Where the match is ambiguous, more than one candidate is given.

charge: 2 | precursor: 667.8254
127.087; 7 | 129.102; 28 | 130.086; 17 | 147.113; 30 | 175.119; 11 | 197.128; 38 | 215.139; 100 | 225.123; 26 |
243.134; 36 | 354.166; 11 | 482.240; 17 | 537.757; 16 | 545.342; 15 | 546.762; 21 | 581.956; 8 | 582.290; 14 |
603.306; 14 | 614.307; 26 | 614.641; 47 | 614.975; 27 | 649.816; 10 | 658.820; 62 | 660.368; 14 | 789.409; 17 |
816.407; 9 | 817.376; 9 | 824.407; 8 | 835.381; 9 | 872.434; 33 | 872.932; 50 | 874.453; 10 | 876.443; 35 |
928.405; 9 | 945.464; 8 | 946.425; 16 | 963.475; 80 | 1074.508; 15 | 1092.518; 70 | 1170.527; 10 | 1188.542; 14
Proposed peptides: {"ELESSEDRLEK": "99%"}
PTMs: none; Formula: C54H91N15O24; Monoisotopic mass: 1333.6361 Da; Precursor mass error: +0.1 ppm; Measured neutral mass: 1333.636 Da
Annotation:
127.087; 7 none | 129.102; 28 y1-H2O+ | 130.086; 17 y1-NH3+ | 147.113; 30 y1+ | 175.119; 11 none | 197.128; 38 none | 215.139; 100 a2+ | 225.123; 26 b2-H2O+ |
243.134; 36 b2+ | 354.166; 11 b3-H2O+ | 482.240; 17 y8++ | 537.757; 16 y9-H2O++ | 545.342; 15 y4+ | 546.762; 21 y9++ | 581.956; 8 none | 582.290; 14 none |
603.306; 14 y10++ | 614.307; 26 none | 614.641; 47 none | 614.975; 27 none | 649.816; 10 none | 658.820; 62 precursor-H2O++ | 660.368; 14 y5+ | 789.409; 17 y6+ |
816.407; 9 none | 817.376; 9 none | 824.407; 8 none | 835.381; 9 none | 872.434; 33 none | 872.932; 50 none | 874.453; 10 none | 876.443; 35 y7+ |
928.405; 9 b8-H2O+ | 945.464; 8 y8-H2O+ | 946.425; 16 none | 963.475; 80 y8+ | 1074.508; 15 y9-H2O+ | 1092.518; 70 y9+ | 1170.527; 10 b10-H2O+ | 1188.542; 14 b10+

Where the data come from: Conditions of this sample: strain: H9c2. The peptides result from digestion with trypsin. Ions fragmented via HCD.